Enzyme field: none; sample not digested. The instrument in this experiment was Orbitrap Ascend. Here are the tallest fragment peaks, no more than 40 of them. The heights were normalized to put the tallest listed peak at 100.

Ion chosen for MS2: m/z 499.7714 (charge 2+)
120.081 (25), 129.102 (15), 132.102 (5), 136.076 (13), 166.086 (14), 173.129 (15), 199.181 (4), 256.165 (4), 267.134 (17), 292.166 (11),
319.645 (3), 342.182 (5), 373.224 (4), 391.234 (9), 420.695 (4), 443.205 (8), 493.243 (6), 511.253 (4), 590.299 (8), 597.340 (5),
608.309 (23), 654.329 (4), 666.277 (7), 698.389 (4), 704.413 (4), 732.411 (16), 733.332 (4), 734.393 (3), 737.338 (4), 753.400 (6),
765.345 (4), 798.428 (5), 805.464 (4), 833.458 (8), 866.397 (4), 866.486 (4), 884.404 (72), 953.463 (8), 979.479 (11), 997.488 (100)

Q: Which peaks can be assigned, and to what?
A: y1 at 166.086 | y2 at 267.134 | y4 at 511.253 | y5 at 608.309 | b2 at 292.166 | b3 at 391.234 | b6 at 732.411 | b7 at 833.458 | y4-H2O at 493.243 | y5-H2O at 590.299 | b3-H2O at 373.224 | a6 at 704.413 | a7 at 805.464 | int PPF at 342.182 | imm F at 120.081 | imm Y at 136.076

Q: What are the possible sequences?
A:
#1 YKVPPFTF | 0.99

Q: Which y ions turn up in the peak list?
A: y1, y2, y4 and y5.